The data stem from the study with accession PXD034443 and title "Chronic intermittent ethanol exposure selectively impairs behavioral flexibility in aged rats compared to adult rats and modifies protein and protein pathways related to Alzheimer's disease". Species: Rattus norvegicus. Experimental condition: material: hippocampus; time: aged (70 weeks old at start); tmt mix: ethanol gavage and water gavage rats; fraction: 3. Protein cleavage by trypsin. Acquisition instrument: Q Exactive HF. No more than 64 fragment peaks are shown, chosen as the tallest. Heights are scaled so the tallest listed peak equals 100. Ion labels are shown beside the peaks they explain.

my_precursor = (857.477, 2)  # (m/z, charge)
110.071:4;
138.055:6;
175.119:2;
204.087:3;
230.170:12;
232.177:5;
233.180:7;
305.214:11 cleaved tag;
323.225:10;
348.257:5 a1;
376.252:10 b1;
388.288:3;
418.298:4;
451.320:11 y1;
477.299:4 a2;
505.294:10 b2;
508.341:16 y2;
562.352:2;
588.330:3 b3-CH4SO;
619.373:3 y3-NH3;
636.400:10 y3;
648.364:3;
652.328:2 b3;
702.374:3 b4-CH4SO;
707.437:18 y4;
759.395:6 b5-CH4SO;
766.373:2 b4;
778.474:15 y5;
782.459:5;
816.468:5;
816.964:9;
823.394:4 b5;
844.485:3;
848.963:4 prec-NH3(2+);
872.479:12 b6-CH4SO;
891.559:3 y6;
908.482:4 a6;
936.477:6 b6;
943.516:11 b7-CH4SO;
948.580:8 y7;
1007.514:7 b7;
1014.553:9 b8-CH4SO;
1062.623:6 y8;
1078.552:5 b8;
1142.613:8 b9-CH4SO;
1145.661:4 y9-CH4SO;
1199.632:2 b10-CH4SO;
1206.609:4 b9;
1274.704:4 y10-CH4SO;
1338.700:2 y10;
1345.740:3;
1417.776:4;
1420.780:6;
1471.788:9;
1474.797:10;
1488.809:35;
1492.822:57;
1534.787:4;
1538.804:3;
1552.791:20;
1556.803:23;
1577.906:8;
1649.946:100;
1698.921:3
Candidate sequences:
1. [+304.2071]-AEM[+15.9949]NGLAAQGK[+304.2071] | 99%
PTMs: a TMTpro tag on the N-terminus, oxidation on M3 and a TMTpro tag on K11
Theoretical neutral mass: 1712.9377 Da
Bonds covered: 10 of 10
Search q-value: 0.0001
Precursor neutral mass: 1712.939 Da
Residues the ladder does not order: none